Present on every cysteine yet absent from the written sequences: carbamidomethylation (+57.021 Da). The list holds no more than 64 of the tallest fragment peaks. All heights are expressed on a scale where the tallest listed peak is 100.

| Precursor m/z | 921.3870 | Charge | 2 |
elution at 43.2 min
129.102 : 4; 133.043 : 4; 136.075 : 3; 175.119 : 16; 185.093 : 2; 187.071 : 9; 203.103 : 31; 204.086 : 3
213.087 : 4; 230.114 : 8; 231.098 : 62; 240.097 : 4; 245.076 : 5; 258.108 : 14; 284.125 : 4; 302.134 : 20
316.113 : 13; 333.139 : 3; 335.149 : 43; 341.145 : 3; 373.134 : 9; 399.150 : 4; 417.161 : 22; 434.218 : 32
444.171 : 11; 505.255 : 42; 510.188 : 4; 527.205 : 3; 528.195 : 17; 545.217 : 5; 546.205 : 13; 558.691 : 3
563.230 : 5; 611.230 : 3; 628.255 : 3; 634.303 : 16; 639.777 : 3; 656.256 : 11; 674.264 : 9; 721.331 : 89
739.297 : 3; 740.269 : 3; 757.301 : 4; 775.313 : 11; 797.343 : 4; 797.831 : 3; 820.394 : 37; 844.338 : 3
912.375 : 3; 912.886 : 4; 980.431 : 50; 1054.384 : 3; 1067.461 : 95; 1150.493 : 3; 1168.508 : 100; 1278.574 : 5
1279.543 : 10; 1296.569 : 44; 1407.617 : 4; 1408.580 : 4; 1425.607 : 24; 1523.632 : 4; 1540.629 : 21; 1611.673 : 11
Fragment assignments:
mz,ion
133.043,imm. C(cam)
175.119,y_1
187.071,internal AD
203.103,a_2
213.087,b_2-H2O
230.114,internal QT
231.098,b_2
240.097,internal EQ-H2O
245.076,internal DE
258.108,internal EQ
284.125,b_3-H2O
302.134,b_3
316.113,internal EAD
335.149,y_2
373.134,internal DEQ
399.150,b_4-H2O
417.161,b_4
434.218,y_3
444.171,internal ADEQ
505.255,y_4
528.195,b_5-H2O
546.205,b_5
634.303,y_5
639.777,y_11-H2O++
656.256,b_6-H2O
674.264,b_6
721.331,y_6
757.301,b_7-H2O
775.313,b_7
797.343,y_14-H2O++
797.831,y_14-NH3++
820.394,y_7
844.338,b_8-H2O
912.375,p-H2O++
980.431,y_8
1067.461,y_9
1150.493,y_10-H2O
1168.508,y_10
1279.543,y_11-NH3
1296.569,y_11
1425.607,y_12
1540.629,y_13
1611.673,y_14
Proposed peptide: TEADEQTSCVSEAVCR, 0.99
Calculated mass: 1840.7567 Da
Bonds covered: 14 of 15
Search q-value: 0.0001
Source protein: VSP with INR (GL50803_00112208, E2RU54)
Protein's organism: Giardia intestinalis
Measured neutral mass: 1840.759 Da
Stretches of unproven order: T1-E2

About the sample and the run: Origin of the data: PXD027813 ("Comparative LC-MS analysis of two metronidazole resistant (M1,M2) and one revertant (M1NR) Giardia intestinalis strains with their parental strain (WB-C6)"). The material is from Giardia lamblia ATCC 50803. Recorded for this sample: material: trophozoite cells; medium: TYI-S-33; strain: WB-C6; genotype: parental, metronidazole sensitive. The digesting enzyme was trypsin. Spectra were recorded on Q Exactive Plus using HCD fragmentation.